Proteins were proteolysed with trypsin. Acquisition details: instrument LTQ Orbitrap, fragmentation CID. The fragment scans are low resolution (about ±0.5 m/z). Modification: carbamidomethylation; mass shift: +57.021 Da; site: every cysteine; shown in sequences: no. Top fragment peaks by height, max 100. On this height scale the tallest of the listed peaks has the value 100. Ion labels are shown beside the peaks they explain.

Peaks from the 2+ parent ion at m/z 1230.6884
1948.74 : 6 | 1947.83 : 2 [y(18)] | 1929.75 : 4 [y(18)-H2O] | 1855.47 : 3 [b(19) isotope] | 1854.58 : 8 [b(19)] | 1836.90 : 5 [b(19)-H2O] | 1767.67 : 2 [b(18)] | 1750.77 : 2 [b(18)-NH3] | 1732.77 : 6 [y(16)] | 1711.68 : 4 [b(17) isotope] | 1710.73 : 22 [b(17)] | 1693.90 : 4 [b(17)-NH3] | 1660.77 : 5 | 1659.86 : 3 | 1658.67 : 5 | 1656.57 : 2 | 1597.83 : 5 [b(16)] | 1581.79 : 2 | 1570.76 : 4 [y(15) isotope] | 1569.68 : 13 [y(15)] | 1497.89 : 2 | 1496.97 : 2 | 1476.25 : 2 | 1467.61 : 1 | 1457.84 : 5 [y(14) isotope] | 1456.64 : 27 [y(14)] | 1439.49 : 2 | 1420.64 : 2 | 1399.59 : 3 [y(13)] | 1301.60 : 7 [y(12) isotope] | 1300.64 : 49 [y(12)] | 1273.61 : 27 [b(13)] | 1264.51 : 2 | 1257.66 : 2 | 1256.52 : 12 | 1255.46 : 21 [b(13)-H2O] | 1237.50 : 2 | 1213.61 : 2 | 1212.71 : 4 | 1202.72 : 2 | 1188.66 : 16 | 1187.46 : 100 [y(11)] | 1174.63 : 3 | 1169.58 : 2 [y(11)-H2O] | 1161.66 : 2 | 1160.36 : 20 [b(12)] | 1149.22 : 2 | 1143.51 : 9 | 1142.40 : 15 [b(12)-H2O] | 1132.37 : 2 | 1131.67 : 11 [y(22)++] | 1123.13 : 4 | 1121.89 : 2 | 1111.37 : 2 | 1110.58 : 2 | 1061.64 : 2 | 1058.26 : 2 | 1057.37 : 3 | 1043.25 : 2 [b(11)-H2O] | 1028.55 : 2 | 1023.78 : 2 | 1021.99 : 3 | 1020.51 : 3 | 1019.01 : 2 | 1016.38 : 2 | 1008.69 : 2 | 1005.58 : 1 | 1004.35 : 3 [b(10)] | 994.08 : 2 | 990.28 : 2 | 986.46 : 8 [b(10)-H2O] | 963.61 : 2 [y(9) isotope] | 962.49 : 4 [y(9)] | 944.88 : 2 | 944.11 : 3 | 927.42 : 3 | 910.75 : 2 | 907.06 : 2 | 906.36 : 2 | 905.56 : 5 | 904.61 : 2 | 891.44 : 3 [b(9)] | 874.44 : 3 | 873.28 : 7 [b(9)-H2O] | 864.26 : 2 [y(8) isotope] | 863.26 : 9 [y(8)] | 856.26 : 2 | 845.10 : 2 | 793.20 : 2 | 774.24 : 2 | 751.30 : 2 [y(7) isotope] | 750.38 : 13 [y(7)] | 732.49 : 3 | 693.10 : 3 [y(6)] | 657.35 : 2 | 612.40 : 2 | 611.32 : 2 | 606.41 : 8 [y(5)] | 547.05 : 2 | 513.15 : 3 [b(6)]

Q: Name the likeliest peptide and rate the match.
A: VVGSGINTYLGVIPQVLGSPNFTK (99%)

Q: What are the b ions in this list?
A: b6, b9, b10, b12, b13, b16, b17, b18 and b19.

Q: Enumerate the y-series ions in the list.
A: y5, y6, y7, y8, y9, y11, y12, y13, y14, y15, y16, y18 and y22.

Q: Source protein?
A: Carbon monoxide dehydrogenase (cooS1_2, A0A1F2PF57, Acetobacterium wieringae), residues 569 to 592; the same sequence is also encoded elsewhere (other genes: 1).

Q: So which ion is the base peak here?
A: m/z 1187.46 = y(11); the last 11 residues (PQVLGSPNFTK), charge 1+.